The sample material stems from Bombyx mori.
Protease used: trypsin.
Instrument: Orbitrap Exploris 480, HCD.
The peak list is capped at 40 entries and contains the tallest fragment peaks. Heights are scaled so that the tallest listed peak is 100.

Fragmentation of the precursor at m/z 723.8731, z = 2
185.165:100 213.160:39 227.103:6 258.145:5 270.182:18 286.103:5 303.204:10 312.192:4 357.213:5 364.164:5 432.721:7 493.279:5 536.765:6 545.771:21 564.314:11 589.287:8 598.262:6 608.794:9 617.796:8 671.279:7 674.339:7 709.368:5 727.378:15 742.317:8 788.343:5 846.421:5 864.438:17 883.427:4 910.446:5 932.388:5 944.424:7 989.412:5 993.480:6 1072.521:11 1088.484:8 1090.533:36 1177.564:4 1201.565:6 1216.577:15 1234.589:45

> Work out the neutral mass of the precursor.
1445.732 Da, where the mass equals 2 times (m/z − 1.00728).

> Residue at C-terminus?
K, lysine.

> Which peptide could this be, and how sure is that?
VIGSPEHYAW(kyn)GVK
Estimated probability: 0.90
Other possibilities: none close

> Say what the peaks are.
y3	303.204
y4	493.279
y5	564.314
y6	727.378
y7	864.438
y7++	432.721
y8	993.480
y9	1090.533
y9++	545.771
y10	1177.564
y10++	589.287
y11	1234.589
y11++	617.796
y12++	674.339
b2	213.160
b3	270.182
b4	357.213
b8	883.427
b11	1201.565
y9-H2O	1072.521
y9-H2O++	536.765
y11-H2O	1216.577
y11-H2O++	608.794
a2	185.165
internal-PE	227.103
internal-IGS	258.145
internal-PEH	364.164
internal-PEHYA	598.262
internal-PEHYAW(kyn)	788.343